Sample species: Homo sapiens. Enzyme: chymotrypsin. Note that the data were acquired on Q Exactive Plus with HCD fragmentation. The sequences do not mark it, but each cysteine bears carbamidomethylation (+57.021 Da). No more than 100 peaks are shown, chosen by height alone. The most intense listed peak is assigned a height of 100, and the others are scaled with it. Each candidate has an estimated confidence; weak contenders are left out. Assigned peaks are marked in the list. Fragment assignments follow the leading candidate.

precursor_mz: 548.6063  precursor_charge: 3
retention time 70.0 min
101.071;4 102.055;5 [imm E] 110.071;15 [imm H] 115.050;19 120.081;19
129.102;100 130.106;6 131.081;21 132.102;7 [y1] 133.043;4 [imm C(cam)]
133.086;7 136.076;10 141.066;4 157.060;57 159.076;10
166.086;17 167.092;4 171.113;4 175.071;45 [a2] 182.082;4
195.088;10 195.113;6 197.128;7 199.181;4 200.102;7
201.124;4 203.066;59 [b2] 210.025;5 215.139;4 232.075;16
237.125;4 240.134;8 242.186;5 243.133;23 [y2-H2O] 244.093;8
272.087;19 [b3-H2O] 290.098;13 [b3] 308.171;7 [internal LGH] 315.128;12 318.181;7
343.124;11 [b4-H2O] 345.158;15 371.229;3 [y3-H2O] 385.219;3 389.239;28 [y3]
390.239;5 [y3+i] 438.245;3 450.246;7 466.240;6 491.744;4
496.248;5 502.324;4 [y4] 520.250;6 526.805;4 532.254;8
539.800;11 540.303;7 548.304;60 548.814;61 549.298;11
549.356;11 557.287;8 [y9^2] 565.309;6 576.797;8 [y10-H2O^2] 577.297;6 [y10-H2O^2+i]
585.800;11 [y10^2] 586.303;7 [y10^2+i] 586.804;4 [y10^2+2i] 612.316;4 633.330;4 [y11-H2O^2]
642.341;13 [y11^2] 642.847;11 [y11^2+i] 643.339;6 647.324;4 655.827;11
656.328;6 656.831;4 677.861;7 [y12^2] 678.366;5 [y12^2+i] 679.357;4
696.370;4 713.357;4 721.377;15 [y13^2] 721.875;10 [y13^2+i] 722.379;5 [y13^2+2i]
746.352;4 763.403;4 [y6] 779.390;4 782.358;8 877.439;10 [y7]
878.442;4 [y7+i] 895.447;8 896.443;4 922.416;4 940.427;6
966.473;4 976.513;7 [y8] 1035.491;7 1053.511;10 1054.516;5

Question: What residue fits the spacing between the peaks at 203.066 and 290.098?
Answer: Difference 87.032, in line with serine (S) (residue mass 87.032).

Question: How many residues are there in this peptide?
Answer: A total of 15 residues.

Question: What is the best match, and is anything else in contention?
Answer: SN[+0.9840]SALGHVNCTIKEL, probability 0.99